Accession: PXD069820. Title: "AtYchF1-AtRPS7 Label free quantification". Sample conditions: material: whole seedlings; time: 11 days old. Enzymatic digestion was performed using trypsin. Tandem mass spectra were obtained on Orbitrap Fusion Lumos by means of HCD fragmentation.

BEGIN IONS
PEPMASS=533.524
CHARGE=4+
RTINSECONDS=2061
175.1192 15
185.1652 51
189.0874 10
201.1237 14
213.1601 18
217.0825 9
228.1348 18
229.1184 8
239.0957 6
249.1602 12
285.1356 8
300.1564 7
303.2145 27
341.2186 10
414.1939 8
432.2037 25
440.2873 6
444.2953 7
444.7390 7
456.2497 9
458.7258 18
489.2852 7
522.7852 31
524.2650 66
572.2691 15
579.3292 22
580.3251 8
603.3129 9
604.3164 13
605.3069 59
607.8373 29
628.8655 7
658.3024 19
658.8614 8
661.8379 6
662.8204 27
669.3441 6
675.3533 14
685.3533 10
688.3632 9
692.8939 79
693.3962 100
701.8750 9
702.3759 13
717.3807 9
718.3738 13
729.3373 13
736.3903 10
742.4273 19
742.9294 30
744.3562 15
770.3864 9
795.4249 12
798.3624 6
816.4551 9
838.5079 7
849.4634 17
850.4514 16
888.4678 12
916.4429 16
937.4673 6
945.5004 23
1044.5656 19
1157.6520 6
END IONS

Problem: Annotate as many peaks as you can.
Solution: y(1) +R 175.12, y(2) +K 303.21, y(5) +HYD 718.37, y(7) +GL 888.47, y(7) 2+ 444.74, y(9) +GV 1044.57, y(9) 2+ 522.79, y(10) +L 1157.65, y(10) 2+ 579.33, y(11) 2+ +G 607.84, y(13) 2+ +ST 701.88, y(16) 2+ +PEA 850.45, b(2) +HF 285.14, b(3) +F 432.20, b(5) +PE 658.30, b(6) +A 729.34, b(3)-H2O 414.19, b(7)-H2O 798.36, int GLG 228.13, y(13) 2+ 13C 702.38

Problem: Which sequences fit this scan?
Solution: HFFPEASTGLGVGLHYDKR, probability 99%
Probable co-eluting peptide: IVGAVLVEKEDAVVR, 3+, precursor 532.98. Ions: b(2) 213.16, b(4) 341.22, b(5) 440.29, y(4) 444.30, y(6) 688.36, y(7) 816.46, y(8) 945.50